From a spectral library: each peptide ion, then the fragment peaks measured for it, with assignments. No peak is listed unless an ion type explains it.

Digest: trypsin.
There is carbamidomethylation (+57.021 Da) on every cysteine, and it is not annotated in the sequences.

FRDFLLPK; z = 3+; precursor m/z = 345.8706
[
120.081 12 immonium F
129.104 3 y(1)-H2O
130.088 4 y(1)-NH3
147.115 6 y(1)
210.103 3 b(3)++
211.146 4 internal LP
244.166 78 y(2)
287.154 10 b(2)-NH3
304.181 5 b(2)
339.240 3 y(3)-H2O
340.188 3 b(5)++
357.250 52 y(3)
391.215 8 a(3)
396.726 2 b(6)++
401.193 3 b(3)-H2O
402.179 4 b(3)-NH3
419.203 61 b(3)
470.335 8 y(4)
532.287 4 internal RDFL
566.270 82 b(4)
651.364 60 a(5)
661.345 5 b(5)-H2O
679.353 100 b(5)
]
Conf.: very high